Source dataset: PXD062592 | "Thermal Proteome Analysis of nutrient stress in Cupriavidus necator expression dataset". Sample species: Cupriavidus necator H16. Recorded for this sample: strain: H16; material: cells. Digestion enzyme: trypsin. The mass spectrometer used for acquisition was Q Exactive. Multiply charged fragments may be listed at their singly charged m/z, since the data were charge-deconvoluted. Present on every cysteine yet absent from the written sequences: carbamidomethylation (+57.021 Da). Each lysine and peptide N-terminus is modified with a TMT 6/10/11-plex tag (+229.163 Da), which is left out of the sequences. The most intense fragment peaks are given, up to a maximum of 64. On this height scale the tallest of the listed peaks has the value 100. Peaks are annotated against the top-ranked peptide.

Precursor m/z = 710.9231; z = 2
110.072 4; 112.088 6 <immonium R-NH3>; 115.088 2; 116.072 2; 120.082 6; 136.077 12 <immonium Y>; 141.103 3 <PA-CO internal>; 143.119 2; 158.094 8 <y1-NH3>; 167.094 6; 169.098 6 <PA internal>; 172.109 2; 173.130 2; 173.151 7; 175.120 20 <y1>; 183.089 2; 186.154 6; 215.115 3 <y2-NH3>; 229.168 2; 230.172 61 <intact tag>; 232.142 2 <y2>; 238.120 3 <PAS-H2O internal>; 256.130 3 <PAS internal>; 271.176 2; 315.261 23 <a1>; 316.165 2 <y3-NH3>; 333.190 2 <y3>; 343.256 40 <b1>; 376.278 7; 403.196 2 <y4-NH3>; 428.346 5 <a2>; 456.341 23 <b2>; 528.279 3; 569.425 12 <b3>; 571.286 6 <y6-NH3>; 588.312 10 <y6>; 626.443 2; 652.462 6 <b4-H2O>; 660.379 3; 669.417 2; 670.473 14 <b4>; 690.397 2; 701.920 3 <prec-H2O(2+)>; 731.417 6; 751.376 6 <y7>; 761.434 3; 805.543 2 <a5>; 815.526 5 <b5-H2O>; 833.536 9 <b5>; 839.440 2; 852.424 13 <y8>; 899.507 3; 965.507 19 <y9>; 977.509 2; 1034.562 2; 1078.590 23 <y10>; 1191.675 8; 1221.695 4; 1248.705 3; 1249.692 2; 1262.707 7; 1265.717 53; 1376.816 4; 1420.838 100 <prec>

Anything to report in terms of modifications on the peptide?
No, none to report.

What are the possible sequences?
1. LIITYPASTGR, 99%